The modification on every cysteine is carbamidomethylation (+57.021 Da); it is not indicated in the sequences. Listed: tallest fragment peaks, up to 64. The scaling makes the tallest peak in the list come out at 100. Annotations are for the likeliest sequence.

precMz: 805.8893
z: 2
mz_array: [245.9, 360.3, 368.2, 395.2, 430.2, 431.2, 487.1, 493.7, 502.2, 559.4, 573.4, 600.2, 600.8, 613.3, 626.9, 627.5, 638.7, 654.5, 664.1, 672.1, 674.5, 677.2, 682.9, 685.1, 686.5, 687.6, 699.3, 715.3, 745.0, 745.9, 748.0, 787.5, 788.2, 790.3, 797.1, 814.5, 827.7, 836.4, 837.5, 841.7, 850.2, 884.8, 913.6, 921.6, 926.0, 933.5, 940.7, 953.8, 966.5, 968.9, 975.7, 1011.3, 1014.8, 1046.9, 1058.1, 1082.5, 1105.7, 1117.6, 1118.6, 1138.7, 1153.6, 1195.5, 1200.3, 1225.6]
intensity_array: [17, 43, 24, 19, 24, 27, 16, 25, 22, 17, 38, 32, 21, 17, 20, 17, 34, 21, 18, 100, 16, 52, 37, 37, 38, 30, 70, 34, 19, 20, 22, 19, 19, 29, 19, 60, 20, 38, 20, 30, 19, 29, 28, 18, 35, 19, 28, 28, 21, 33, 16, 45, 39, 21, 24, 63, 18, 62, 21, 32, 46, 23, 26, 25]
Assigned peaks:
- 360.3: y4
- 431.2: y5
- 573.4: y7
- 686.5: y8
- 814.5: y10
- 913.6: y11
- 1117.6: y13
- 559.4: y13++
- 395.2: b4
- 672.1: y16-H3PO4++
- 699.3: b8-H3PO4
- 836.4: b9-H2O
- 797.1: precursor-H2O++
- 837.5: b9-H2O iso1
- 1118.6: y13 iso1
Top candidate: AVS[Phospho]GVGM[Oxidation]VGALAAAAGGR 0.99
Mods: phosphorylation on S3 and oxidation on M7
Elemental formula: C63H112N21O24PS
Theoretical neutral mass: 1609.7647 Da
Cleavages seen: 8 of 17
Measured neutral mass: 1609.764 Da
Order not fixed by the main ion series: A1-G4, G6-M7, G9-A10, A15-R18

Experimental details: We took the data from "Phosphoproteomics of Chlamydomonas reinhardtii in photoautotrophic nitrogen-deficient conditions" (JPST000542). Phosphopeptide-enriched digests of Chlamydomonas cells analysed by LC-MS/MS on an LTQ Orbitrap. Proteins were digested with trypsin. Instrument for these spectra: LTQ Orbitrap. Fragment masses are of low resolution, good to about 0.5 m/z.